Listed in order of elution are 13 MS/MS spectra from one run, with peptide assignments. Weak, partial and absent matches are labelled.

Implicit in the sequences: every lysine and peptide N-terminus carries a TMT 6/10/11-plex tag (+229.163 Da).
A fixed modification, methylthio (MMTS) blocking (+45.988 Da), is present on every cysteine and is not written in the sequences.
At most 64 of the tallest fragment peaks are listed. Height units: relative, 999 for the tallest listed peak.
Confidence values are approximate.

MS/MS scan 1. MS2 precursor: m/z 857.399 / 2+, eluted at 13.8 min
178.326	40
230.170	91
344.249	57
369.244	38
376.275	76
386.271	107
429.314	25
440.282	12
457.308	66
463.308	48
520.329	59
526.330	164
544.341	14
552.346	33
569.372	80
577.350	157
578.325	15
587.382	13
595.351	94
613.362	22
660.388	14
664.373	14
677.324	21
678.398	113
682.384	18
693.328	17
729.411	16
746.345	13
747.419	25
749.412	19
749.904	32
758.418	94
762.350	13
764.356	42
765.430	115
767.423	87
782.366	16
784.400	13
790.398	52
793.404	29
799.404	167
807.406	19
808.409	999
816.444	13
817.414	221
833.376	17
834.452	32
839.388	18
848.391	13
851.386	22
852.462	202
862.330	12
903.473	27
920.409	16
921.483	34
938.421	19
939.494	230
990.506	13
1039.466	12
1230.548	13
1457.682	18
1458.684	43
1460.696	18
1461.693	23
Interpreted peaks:
  376.275 y1 +K
  463.308 y2 +S
  520.329 y3 +G
  577.350 y4 +G
  678.398 y5 +T
  765.430 y6 +S
  852.462 y7 +S
  386.271 b1 +R
  457.308 b2 +A
  544.341 b3 +S
  660.388 y5-H2O
  747.419 y6-H2O
  834.452 y7-H2O
  921.483 y8-H3PO4
  440.282 b2-NH3
  526.330 b3-H2O
  429.314 a2
  807.406 precursor-H3PO4(2+)
  230.170 intact tag
ID: RASCS(+79.97)SSTGGSK isolated at M+2
ID confidence: 80%
Lower-ranked matches: RASCSS(+79.97)STGGSK isolated at M+2 (10%)
The site of the modification is ambiguous.

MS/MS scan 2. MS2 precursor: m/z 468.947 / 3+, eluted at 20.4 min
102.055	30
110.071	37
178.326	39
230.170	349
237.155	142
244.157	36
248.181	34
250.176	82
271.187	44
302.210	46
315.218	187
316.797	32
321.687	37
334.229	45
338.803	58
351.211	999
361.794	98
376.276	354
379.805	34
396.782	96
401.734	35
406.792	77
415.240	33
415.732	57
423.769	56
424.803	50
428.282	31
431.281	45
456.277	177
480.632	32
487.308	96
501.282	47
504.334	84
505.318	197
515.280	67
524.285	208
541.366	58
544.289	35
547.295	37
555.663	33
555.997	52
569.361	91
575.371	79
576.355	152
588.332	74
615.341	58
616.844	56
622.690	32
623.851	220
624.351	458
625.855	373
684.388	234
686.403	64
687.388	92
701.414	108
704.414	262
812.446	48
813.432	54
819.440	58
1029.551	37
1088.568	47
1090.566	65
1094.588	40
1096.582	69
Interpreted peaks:
  376.276 y1 +K
  505.318 y2 +Q(+0.98)
  576.355 y3 +A
  704.414 y4 +Q
  819.440 y5 +D
  237.155 b2(2+) +SR
  701.414 b4 +ID
  351.211 b4(2+)
  415.240 b5(2+) +Q
  1029.551 b7 +AQ(+0.98)
  515.280 b7(2+)
  487.308 y2-H2O
  686.403 y4-H2O
  687.388 y4-NH3
  456.277 b2-NH3
  569.361 b3-NH3
  684.388 b4-NH3
  812.446 b5-NH3
  230.170 intact tag
ID: SRIDQAQ(+0.98)K
ID confidence: 65%
Lower-ranked matches: SRIDQ(+0.98)AQK (35%)
The site of the modification is ambiguous.

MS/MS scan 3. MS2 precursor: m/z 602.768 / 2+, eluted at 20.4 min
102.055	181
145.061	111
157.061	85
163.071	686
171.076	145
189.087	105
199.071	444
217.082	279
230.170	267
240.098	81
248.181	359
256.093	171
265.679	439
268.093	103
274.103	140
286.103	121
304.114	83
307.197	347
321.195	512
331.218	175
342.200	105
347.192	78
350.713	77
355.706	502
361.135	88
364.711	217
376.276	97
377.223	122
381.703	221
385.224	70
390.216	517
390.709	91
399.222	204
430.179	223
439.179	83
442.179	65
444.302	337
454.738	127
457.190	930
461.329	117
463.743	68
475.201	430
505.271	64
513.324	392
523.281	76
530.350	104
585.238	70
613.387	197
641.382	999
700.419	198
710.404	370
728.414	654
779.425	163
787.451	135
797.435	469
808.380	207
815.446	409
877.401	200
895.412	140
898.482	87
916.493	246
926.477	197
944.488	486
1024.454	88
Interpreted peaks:
  163.071 y2 +SG
  331.218 b1 +T
  444.302 b2 +L
  145.061 y2-H2O
  274.103 y3-H2O
  361.135 y4-H2O
  513.324 b3-H3PO4
  641.382 b4-H3PO4
  728.414 b5-H3PO4
  808.380 b5-H2O
  815.446 b6-H3PO4
  895.412 b6-H2O
  944.488 b7-H3PO4
  1024.454 b7-H2O
  286.103 internal SSE-H2O
  304.114 internal SSE
  102.055 imm(E)
  230.170 intact tag
ID: TLS(+79.97)QSSESG
ID confidence: 99%
Lower-ranked matches: n/a
Calculated mass: 1203.5223 Da; Bond coverage: 3 of 8

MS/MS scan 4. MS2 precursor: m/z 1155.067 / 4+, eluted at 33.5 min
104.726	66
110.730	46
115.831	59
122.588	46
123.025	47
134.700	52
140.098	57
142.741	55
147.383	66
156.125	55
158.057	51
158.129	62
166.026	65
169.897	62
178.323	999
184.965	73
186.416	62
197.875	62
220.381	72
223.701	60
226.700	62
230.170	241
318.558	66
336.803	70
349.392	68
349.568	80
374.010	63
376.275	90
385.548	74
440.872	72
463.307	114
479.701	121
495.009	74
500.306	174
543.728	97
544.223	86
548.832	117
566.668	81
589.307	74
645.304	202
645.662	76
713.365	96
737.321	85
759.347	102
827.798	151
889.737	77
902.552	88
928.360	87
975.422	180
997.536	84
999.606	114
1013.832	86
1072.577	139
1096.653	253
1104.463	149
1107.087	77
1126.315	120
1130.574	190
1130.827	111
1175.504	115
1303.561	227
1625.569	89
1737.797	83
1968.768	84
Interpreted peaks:
  376.275 y1 +K
  463.307 y2 +S
  902.552 y6
  999.606 y7 +P
  500.306 y7(2+)
  1096.653 y8 +P
  548.832 y8(2+)
  827.798 y19(3+)
  645.304 b5
  759.347 b6 +N
  975.422 b8 +TD
  1104.463 b9 +E
  1175.504 b10 +A
  1303.561 b11 +Q
  230.170 intact tag
ID: DGGGENTDEAQPQPQSQS(+79.97)PSSNKRPSNSTPPPTQLSK isolated at M+1
ID confidence: 30%
Lower-ranked matches: DGGGENTDEAQPQPQSQSPSSNKRPSNST(+79.97)PPPTQLSK isolated at M+1 (15%); DGGGENTDEAQPQPQS(+79.97)QSPSSNKRPSNSTPPPTQLSK isolated at M+1 (10%); DGGGENTDEAQPQPQSQSPS(+79.97)SNKRPSNSTPPPTQLSK isolated at M+1 (5%)
The site of the modification is ambiguous.

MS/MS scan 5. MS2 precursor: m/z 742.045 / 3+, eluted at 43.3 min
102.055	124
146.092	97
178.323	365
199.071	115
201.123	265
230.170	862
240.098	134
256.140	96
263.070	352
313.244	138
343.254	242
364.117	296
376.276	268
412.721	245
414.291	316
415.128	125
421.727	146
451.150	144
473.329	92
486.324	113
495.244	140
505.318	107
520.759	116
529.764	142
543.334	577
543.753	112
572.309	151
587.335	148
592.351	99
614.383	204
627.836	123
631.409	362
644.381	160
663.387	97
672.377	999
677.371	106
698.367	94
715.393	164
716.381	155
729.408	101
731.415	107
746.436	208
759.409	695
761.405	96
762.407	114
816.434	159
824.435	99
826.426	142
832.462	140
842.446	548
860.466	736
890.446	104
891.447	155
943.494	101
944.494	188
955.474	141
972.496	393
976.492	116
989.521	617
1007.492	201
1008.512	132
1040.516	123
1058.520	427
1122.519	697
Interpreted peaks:
  376.276 y1 +K
  343.254 b1 +L
  672.377 b4 +EEA
  944.494 b8
  644.381 a4
  102.055 imm(E)
  230.170 intact tag
ID: LEEAGGASAGQREGCRK isolated at M+1
ID confidence: 35%
Lower-ranked matches: LEEAGGASAGQ(+0.98)REGCRK (30%)
A deamidated peptide is hard to tell from a heavier isotope of the unmodified one.

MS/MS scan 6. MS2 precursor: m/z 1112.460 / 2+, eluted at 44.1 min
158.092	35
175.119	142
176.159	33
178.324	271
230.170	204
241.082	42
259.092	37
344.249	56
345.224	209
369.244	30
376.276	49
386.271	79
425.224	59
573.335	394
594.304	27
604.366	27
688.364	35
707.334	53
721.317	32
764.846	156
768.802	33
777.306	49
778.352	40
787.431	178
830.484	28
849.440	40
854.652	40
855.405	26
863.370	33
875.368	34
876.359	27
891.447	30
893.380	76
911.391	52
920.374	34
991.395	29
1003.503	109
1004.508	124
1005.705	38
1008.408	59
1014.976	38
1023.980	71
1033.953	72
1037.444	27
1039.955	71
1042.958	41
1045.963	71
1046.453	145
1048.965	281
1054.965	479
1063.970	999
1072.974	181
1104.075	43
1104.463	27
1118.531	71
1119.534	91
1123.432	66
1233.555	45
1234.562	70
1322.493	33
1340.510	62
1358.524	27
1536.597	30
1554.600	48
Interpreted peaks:
  175.119 y1 +R
  345.224 y3 +GL
  573.335 y5 +VE
  688.364 y6 +D
  787.431 y7 +V
  1003.503 y9 +TD
  1118.531 y10 +D
  1233.555 y11 +D
  386.271 b1 +R
  158.092 y1-NH3
  778.352 b5-H3PO4
  893.380 b6-H3PO4
  1008.408 b7-H3PO4
  1123.432 b8-H3PO4
  777.306 b12-H3PO4(2+)
  594.304 a3
  230.170 intact tag
  1004.508 y9+i
  1119.534 y10+i
ID: RCSSS(+79.97)DDDTDVDVEGLR
ID confidence: 50%
Lower-ranked matches: RCS(+79.97)SSDDDTDVDVEGLR (25%); RCSS(+79.97)SDDDTDVDVEGLR (20%)
The site of the modification is ambiguous.

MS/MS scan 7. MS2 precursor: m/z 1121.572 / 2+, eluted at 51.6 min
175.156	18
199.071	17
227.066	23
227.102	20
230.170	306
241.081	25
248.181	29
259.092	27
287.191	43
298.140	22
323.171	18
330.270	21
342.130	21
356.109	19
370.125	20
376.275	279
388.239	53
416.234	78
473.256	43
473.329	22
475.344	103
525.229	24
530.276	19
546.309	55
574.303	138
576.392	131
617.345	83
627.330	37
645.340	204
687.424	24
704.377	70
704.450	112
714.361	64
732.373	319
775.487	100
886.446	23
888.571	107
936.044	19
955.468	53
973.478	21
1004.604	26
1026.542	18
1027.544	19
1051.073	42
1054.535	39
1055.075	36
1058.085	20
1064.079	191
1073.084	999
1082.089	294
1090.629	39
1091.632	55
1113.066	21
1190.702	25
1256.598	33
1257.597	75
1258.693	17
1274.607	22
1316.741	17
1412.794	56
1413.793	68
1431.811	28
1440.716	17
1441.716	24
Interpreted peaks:
  376.275 y1 +K
  475.344 y2 +V
  576.392 y3 +T
  704.450 y4 +Q
  775.487 y5 +A
  888.571 y6 +L
  1090.629 y8 +SD
  287.191 b1 +G
  416.234 b2 +Q(+0.98)
  473.256 b3 +G
  687.424 y4-NH3
  1412.794 y12-H2O
  627.330 b5-H3PO4
  714.361 b6-H3PO4
  955.468 b9-H3PO4
  1054.535 b10-H3PO4
  1256.598 b12-H3PO4
  1440.716 b14-H3PO4
  388.239 a2
  1113.066 precursor-NH3(2+)
  230.170 intact tag
  1413.793 y12-H2O+i
  1441.716 b14-H3PO4+i
ID: GQ(+0.98)GT(+79.97)ASPGSVSDLAQTVK
ID confidence: 90%
Lower-ranked matches: n/a
Calculated mass: 2241.1296 Da; Bond coverage: 10 of 17

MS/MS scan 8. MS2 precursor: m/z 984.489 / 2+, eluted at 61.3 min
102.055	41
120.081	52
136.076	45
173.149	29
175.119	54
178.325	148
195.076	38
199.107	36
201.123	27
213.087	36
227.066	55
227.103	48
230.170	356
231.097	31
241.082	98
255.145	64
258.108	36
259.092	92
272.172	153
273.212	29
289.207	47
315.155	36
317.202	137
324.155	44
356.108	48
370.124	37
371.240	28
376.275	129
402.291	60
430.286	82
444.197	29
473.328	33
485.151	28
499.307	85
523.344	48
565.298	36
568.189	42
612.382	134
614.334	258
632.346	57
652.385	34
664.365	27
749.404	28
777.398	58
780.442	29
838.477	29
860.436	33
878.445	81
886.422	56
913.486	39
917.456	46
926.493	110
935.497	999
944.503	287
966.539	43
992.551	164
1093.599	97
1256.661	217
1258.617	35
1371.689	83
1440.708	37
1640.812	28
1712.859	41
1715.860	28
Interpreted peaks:
  175.119 y1 +R
  272.172 y2 +P
  371.240 y3 +V
  612.382 y5 +LQ
  838.477 y7 +PQ(+0.98)
  992.551 y9 +GP
  317.202 b1 +S
  430.286 b2 +L
  632.346 b4 +SD
  255.145 y2-NH3
  1440.708 y13-H3PO4
  614.334 b4-H2O
  777.398 b5-H2O
  878.445 b6-H3PO4
  1258.617 b10-H3PO4
  1371.689 b11-H3PO4
  289.207 a1
  402.291 a2
  935.497 precursor-H3PO4(2+)
  199.107 internal PQ(+0.98)-CO
  201.123 internal LS
  227.103 internal PQ(+0.98)
  324.155 internal PPQ(+0.98)
  565.298 internal PPQ(+0.98)LQ
  664.365 internal PPQ(+0.98)LQV
  136.076 imm(Y)
  230.170 intact tag
ID: SLSDYT(+79.97)GPPQ(+0.98)LQVPR
ID confidence: 90%
Lower-ranked matches: n/a
Calculated mass: 1966.9604 Da; Bond coverage: 9 of 14

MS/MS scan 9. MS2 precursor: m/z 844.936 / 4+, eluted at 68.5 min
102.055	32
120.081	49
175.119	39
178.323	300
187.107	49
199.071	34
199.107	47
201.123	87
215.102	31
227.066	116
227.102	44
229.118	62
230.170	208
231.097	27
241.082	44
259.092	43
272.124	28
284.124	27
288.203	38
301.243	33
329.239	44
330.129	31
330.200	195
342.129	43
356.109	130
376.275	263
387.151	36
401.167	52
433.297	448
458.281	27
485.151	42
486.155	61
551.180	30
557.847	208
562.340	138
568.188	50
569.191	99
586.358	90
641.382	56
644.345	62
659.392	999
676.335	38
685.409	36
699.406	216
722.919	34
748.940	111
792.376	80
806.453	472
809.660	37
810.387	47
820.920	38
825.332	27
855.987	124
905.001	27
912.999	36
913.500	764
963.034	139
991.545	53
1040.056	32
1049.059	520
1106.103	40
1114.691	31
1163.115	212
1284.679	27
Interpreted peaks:
  376.275 y1 +K
  433.297 y2 +G
  562.340 y3 +E
  659.392 y4 +P
  330.200 y4(2+)
  329.239 b1 +V
  458.281 b2 +E
  644.345 b4 +GE
  1114.691 b6 +LK
  557.847 b6(2+)
  586.358 b7(2+) +G
  699.406 b9(2+) +PE
  748.940 b10(2+) +V
  806.453 b11(2+) +D
  855.987 b12(2+) +V
  913.500 b13(2+) +D
  963.034 b14(2+) +V
  991.545 b15(2+) +G
  1049.059 b16(2+) +D
  1163.115 b18(2+) +ID
  641.382 y4-H2O
  1040.056 b16-H2O(2+)
  301.243 a1
  187.107 internal VD-CO
  199.107 internal PE-CO
  201.123 internal EV-CO
  215.102 internal VD
  227.102 internal PE
  229.118 internal EV
  272.124 internal DVG
  284.124 internal GPE
  330.129 internal DVD
  387.151 internal DVGD
  401.167 internal GDID
  102.055 imm(E)
  230.170 intact tag
ID: VEGELKGPEVDVDVGDIDIECPEGK isolated at M+2
ID confidence: 99%
Lower-ranked matches: n/a
Calculated mass: 3373.7242 Da; Bond coverage: 18 of 24

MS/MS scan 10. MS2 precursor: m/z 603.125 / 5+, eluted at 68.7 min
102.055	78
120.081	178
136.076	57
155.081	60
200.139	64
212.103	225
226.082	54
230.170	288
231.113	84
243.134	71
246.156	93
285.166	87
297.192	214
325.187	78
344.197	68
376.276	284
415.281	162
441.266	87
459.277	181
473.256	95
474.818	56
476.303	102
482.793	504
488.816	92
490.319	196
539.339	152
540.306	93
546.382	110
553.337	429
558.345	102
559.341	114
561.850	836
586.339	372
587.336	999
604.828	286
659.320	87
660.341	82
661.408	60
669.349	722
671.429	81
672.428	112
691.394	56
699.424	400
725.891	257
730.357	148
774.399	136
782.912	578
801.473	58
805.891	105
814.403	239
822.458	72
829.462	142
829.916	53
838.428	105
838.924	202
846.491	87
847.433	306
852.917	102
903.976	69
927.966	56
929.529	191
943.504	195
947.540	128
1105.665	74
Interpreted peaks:
  376.276 y1 +K
  490.319 y2 +N
  691.394 y4 +SN
  659.320 y10(2+)
  814.403 y13(2+) +PGR
  927.966 y16(2+) +GGI
  473.256 b3 +GEG
  586.339 b4 +I
  699.424 b5 +L
  846.491 b6 +F
  947.540 b7 +T
  587.336 y3-NH3
  805.891 y13-NH3(2+)
  929.529 b7-H2O
  558.345 a4
  671.429 a5
  212.103 internal PGG
  325.187 internal LPGG
  102.055 imm(E)
  120.081 imm(F)
  230.170 intact tag
ID: GEGILFTLPGGIPGRDPN(+0.98)ANNSNNK
ID confidence: 30%
Lower-ranked matches: GEGILFTLPGGIPGRDPNAN(+0.98)NSNNK (25%); GEGILFTLPGGIPGRDPNANN(+0.98)SNNK (25%)
The site of the modification is ambiguous.

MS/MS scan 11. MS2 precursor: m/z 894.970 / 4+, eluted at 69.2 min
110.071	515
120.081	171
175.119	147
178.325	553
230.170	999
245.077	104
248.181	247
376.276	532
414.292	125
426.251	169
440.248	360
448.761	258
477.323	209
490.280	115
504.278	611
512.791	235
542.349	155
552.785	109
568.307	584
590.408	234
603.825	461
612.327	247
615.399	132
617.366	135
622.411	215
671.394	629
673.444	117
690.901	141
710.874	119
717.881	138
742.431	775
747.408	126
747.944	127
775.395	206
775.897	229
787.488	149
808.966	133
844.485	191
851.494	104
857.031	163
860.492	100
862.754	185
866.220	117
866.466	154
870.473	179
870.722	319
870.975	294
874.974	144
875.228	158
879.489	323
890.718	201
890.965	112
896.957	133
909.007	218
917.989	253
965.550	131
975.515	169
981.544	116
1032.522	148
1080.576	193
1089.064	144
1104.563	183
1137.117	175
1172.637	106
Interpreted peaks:
  376.276 y1 +K
  477.323 y2 +T
  590.408 y3 +L
  414.292 b2 +AL
  542.349 b3 +Q
  671.394 b4 +E
  742.431 b5 +A
  879.489 b6 +H
  440.248 b6(2+)
  504.278 b7(2+) +Q
  568.307 b8(2+) +Q
  603.825 b9(2+) +A
  717.881 b11(2+) +LD
  775.395 b12(2+) +D
  673.444 y4-H3PO4
  787.488 y5-H3PO4
  622.411 y7-H3PO4(2+)
  808.966 y10-H3PO4(2+)
  844.485 y11-H3PO4(2+)
  909.007 y12-H3PO4(2+)
  965.550 y13-H3PO4(2+)
  1080.576 y15-H3PO4(2+)
  1137.117 y16-H3PO4(2+)
  1172.637 y17-H3PO4(2+)
  851.494 a6
  870.473 precursor-H3PO4(4+)
  890.718 precursor-NH3(4+)
  245.077 internal ED
  110.071 imm(H)
  230.170 intact tag
  775.897 b12(2+)+i
  870.722 precursor-H3PO4(4+)+i
  870.975 precursor-H3PO4(4+)+2i
  890.965 precursor-NH3(4+)+i
ID: ALQEAHQQALDDLQ(+0.98)AEEDKVNT(+79.97)LTK
ID confidence: 85%
Lower-ranked matches: ALQEAHQQALDDLQAEEDKVNT(+79.97)LTK isolated at M+1 (5%)
A deamidated peptide is hard to tell from a heavier isotope of the unmodified one.
Calculated mass: 3575.8329 Da; Bond coverage: 13 of 24

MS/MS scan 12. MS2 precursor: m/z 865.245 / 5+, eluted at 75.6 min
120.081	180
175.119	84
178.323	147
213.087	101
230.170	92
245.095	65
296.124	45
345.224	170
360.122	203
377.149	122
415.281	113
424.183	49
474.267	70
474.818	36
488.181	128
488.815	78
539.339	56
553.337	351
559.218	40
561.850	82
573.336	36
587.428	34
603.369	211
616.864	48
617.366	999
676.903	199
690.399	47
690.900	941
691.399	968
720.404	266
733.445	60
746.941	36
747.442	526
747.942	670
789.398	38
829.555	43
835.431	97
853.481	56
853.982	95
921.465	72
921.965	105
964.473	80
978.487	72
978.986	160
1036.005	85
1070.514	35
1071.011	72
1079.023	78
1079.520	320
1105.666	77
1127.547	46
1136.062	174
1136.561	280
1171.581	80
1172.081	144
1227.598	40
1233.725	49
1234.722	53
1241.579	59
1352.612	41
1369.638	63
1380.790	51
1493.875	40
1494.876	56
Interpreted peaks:
  175.119 y1 +R
  345.224 y3 +GL
  474.267 y4 +E
  573.336 y5 +V
  720.404 y6 +F
  835.431 y7 +D
  964.473 y8 +E
  1127.547 y9 +Y
  1241.579 y11 +GG
  1369.638 y12 +Q
  921.465 y14(2+) +KD
  978.487 y15(2+) +N
  1036.005 y16(2+) +N(+0.98)
  1079.520 y17(2+) +S
  1136.062 y18(2+) +I
  1171.581 y19(2+) +A
  587.428 b1 +K
  829.555 b3 +IE
  415.281 b3(2+)
  488.815 b4(2+) +F
  1105.666 b5 +E
  553.337 b5(2+)
  1233.725 b6 +Q
  617.366 b6(2+)
  1380.790 b7 +F
  690.900 b7(2+)
  1493.875 b8 +L
  747.442 b8(2+)
  1352.612 y12-NH3
  1070.514 y17-H2O(2+)
  1071.011 y17-NH3(2+)
  120.081 imm(F)
  230.170 intact tag
  691.399 b7(2+)+i
  747.942 b8(2+)+i
  921.965 y14(2+)+i
  978.986 y15(2+)+i
  1136.561 y18(2+)+i
  1172.081 y19(2+)+i
  1234.722 b6+i
  1494.876 b8+i
ID: KIEFEQFLPMMQAISN(+0.98)NKDQGGYEDFVEGLR
ID confidence: 60%
Lower-ranked matches: KIEFEQFLPMMQAISNN(+0.98)KDQGGYEDFVEGLR (35%)
The site of the modification is ambiguous.

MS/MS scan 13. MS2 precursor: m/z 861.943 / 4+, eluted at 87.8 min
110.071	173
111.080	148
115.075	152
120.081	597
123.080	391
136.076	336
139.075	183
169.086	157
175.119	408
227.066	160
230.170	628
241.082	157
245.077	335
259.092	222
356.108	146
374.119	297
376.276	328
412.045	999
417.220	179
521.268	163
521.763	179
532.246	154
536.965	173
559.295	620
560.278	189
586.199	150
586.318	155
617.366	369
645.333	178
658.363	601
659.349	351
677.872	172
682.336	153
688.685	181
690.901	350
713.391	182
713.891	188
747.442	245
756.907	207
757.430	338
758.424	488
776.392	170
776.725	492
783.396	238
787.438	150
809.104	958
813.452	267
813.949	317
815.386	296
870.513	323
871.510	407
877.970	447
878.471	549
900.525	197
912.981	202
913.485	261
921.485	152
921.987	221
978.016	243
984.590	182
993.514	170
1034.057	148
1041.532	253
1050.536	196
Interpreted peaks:
  175.119 y1 +R
  559.295 y5
  658.363 y6 +V
  757.430 y7 +V
  870.513 y8 +L
  682.336 b4
  677.872 b8(2+)
  713.391 b9(2+) +A
  756.907 b10(2+) +S
  813.452 b11(2+) +I
  877.970 b12(2+) +E
  921.485 b13(2+) +S
  912.981 b13-NH3(2+)
  1050.536 b16-NH3(2+)
  110.071 imm(H)
  136.076 imm(Y)
  230.170 intact tag
  713.891 b9(2+)+i
  813.949 b11(2+)+i
  871.510 y8+i
  878.471 b12(2+)+i
  913.485 b13-NH3(2+)+i
  921.987 b13(2+)+i
ID: EHGESLDKASIESTSSY(+79.97)TLLVVGNVNR isolated at M+1
ID confidence: 85%
Lower-ranked matches: n/a
Calculated mass: 3442.7387 Da; Bond coverage: 12 of 26

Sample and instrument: Sample organism: Mus musculus. Proteolysis was carried out with trypsin. Recorded on Orbitrap Fusion Lumos.